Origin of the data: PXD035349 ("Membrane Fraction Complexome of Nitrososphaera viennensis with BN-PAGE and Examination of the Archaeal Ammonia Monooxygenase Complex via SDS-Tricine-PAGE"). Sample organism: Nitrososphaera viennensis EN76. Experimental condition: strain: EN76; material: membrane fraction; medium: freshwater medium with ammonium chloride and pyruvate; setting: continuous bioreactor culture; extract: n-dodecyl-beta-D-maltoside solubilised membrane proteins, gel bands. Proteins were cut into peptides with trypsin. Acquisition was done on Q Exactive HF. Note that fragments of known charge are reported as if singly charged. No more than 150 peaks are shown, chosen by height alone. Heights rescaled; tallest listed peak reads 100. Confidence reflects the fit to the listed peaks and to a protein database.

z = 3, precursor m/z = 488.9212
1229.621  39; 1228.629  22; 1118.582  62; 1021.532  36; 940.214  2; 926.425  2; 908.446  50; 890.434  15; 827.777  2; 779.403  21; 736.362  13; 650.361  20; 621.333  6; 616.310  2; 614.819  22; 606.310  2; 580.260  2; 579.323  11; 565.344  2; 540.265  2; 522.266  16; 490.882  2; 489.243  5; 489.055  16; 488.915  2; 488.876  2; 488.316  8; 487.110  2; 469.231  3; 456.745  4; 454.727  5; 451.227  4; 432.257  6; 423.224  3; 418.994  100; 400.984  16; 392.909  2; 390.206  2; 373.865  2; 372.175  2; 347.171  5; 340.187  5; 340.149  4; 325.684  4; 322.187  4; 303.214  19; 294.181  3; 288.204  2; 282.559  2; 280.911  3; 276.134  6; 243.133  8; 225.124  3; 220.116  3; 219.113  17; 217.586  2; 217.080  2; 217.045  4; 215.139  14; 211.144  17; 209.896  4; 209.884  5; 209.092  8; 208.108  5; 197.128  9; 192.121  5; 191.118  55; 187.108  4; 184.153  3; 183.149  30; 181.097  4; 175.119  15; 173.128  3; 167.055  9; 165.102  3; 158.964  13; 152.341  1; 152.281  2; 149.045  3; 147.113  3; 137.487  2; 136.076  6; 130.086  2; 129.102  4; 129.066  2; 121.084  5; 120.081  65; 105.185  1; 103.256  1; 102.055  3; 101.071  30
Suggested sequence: AFQPLEEAFEKR - 0.99
Calculated mass: 1463.7409 Da | Precursor error: +0.6 ppm | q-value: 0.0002 | Protein: Putative amino acid transporter (NVIE_026360, A0A060HP80) | Protein's organism: Nitrososphaera viennensis | Measured neutral mass: 1463.742 Da | Stretches of unproven order: A1-F2
Peak annotations: 175.119 y1, 303.214 y2, 432.257 y3, 579.323 y4, 650.361 y5, 325.684 y5^2, 779.403 y6, 390.206 y6^2, 908.446 y7, 454.727 y7^2, 1021.532 y8, 1118.582 y9, 219.113 b2, 347.171 b3, 890.434 y7-18, 1228.629 y10-18, 1229.621 y10-17, 614.819 y10-18^2, 191.118 a2, 183.149 int(PL-28), 211.144 int(PL), 215.139 int(LE-28), 225.124 int(LE-18), 243.133 int(LE), 276.134 int(FQ), 340.187 int(PLE), 372.175 int(LEE), 469.231 int(PLEE), 540.265 int(PLEEA), 101.071 Q immonium, 102.055 E immonium, 120.081 F immonium, 121.084 F immonium+i, 184.153 int(PL-28)+i, 192.121 a2+i, 220.116 b2+i